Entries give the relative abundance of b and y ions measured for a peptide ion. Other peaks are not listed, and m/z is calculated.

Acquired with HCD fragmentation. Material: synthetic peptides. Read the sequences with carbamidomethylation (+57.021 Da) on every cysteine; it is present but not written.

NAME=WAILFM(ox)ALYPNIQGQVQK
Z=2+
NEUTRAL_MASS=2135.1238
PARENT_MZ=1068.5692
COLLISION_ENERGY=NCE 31
147.113=0.02 = y1+
258.124=0.51 = b2+
275.171=0.05 = y2+
371.208=0.36 = b3+
374.240=0.07 = y3+
484.292=0.07 = b4+
502.298=0.01 = y4+
559.320=0.22 = y5+
631.360=0.04 = b5+
687.378=0.12 = y6+
778.396=0.04 = b6+
800.462=0.07 = y7+
849.433=0.10 = b7+
914.505=0.04 = y8+
962.517=0.05 = b8+
1011.558=1.00 = y9+
1125.580=0.02 = b9+
1174.621=0.39 = y10+
1287.706=0.13 = y11+
1358.743=0.11 = y12+
1505.778=0.04 = y13+
1652.846=0.03 = y14+
END

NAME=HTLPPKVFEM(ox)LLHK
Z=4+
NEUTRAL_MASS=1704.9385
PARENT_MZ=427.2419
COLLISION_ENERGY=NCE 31
147.113=0.51 = y1+
225.129=0.11 = b4++
239.114=0.63 = b2+
284.172=0.55 = y2+
329.191=0.04 = y5++
337.703=0.07 = b6++
352.198=1.00 = b3+
387.237=0.08 = b7++
393.713=0.05 = y6++
397.256=0.44 = y3+
449.251=0.23 = b4+
452.257=0.12 = y11+++
460.771=0.19 = b8++
467.247=0.26 = y7++
510.340=0.25 = y4+
516.781=0.18 = y8++
520.618=0.05 = b13+++
525.293=0.18 = b9++
546.303=0.09 = b5+
580.828=0.14 = y9++
598.810=0.07 = b10++
629.355=0.16 = y10++
655.352=0.03 = b11++
657.375=0.18 = y5+
674.398=0.06 = b6+
677.881=0.12 = y11++
786.418=0.15 = y6+
933.486=0.11 = y7+
1032.555=0.05 = y8+
END

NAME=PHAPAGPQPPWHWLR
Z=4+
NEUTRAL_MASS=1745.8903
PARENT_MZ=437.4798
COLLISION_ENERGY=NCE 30
175.119=0.24 = y1+
202.108=0.03 = b4++
235.119=0.34 = b2+
266.137=0.01 = b6++
288.203=0.08 = y2+
306.156=0.18 = b3+
314.664=0.05 = b7++
331.180=0.02 = y7+++
399.214=0.08 = y5++
406.217=0.06 = y9+++
447.740=0.40 = y6++
474.282=0.15 = y3+
496.267=1.00 = y7++
531.267=0.59 = b6+
611.341=0.21 = y4+
628.320=0.02 = b7+
637.333=0.02 = y10++
797.421=0.15 = y5+
894.473=0.25 = y6+
991.526=0.12 = y7+
END

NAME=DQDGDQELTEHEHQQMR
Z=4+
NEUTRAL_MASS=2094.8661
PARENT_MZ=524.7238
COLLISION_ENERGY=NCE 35
175.119=0.62 = y1+
244.093=0.43 = b2+
281.642=0.01 = y4++
306.159=0.07 = y2+
322.484=0.02 = y7+++
350.171=0.04 = y5++
359.120=0.05 = b3+
399.181=0.09 = y9+++
414.693=0.05 = y6++
416.141=0.10 = b4+
434.218=0.17 = y3+
436.875=0.07 = y10+++
483.222=0.65 = y7++
531.168=0.08 = b5+
547.743=0.23 = y8++
562.277=0.25 = y4+
598.267=1.00 = y9++
654.809=0.58 = y10++
699.336=0.32 = y5+
719.331=0.31 = y11++
783.360=0.03 = y12++
788.269=0.02 = b7+
828.378=0.19 = y6+
965.437=0.08 = y7+
1094.480=0.03 = y8+
1195.527=0.02 = y9+
END

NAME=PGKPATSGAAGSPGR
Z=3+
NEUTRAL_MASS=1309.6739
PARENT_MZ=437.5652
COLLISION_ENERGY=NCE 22
272.646=0.07 = y6++
283.176=0.13 = b3+
320.177=0.10 = b7++
329.193=0.22 = y3+
348.687=0.08 = b8++
384.206=0.51 = b9++
416.225=0.19 = y4+
419.725=0.43 = b10++
448.235=0.14 = b11++
473.247=1.00 = y5+
544.284=0.59 = y6+
552.314=0.08 = b6+
607.318=0.12 = y14++
615.321=0.11 = y7+
672.342=0.18 = y8+
767.405=0.18 = b9+
END

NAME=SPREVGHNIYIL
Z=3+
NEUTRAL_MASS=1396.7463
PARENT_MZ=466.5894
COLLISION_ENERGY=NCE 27
132.102=0.26 = y1+
245.186=0.04 = y2+
382.196=0.04 = b7++
439.217=0.58 = b8++
470.236=0.01 = b4+
495.759=1.00 = b9++
577.291=0.74 = b10++
626.326=0.01 = b6+
633.833=0.12 = b11++
763.385=0.03 = b7+
877.427=0.01 = b8+
990.512=0.01 = b9+
1153.575=0.01 = b10+
END

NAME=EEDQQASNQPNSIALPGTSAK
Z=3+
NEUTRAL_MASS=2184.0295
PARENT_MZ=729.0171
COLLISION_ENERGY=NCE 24
147.113=0.03 = y1+
218.150=0.04 = y2+
259.092=0.09 = b2+
280.656=0.13 = y6++
337.198=0.03 = y7++
374.119=0.05 = b3+
429.258=0.02 = y9++
463.251=0.02 = y5+
502.178=0.10 = b4+
560.304=1.00 = y6+
578.322=0.38 = y12++
630.237=0.26 = b5+
673.388=0.19 = y7+
701.274=0.41 = b6+
742.889=0.05 = y15++
744.425=0.47 = y8+
778.407=0.05 = y16++
788.306=0.12 = b7+
842.437=0.02 = y17++
857.509=0.09 = y9+
902.349=0.11 = b8+
944.541=0.09 = y10+
1030.407=0.45 = b9+
1058.584=0.03 = y11+
1155.637=0.17 = y12+
1328.535=0.07 = b12+
1512.656=0.03 = b14+
END